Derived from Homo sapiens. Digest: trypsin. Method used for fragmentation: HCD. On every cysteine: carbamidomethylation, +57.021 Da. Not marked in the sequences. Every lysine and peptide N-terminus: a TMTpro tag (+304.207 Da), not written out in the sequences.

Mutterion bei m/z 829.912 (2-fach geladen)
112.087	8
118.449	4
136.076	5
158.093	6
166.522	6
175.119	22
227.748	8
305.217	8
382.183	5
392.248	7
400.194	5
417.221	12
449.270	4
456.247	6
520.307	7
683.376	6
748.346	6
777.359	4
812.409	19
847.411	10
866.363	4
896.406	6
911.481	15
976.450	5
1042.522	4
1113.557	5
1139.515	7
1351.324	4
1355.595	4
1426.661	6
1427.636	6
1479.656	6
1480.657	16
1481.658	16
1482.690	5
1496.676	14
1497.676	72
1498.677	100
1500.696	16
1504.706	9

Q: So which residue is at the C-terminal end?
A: R, that is, arginine.

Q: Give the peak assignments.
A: y(1) at 175.12, y(3) at 417.22, y(6) at 748.35, y(7) at 847.41, y(8) at 976.45, y(9) at 1139.52, b(1) at 392.25, b(2) at 520.31, b(3) at 683.38, b(4) at 812.41, b(5) at 911.48, b(6) at 1042.52, b(7) at 1113.56, y(1)-17 at 158.09, y(3)-17 at 400.19, immonium R-17 at 112.09, immonium Y at 136.08, tag ion at 305.22

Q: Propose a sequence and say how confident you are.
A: SQYEVMAEQNR (0.99)

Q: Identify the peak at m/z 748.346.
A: The peak at m/z 748.346 comes from y(6), that is, the last 6 residues (MAEQNR), charge 1+.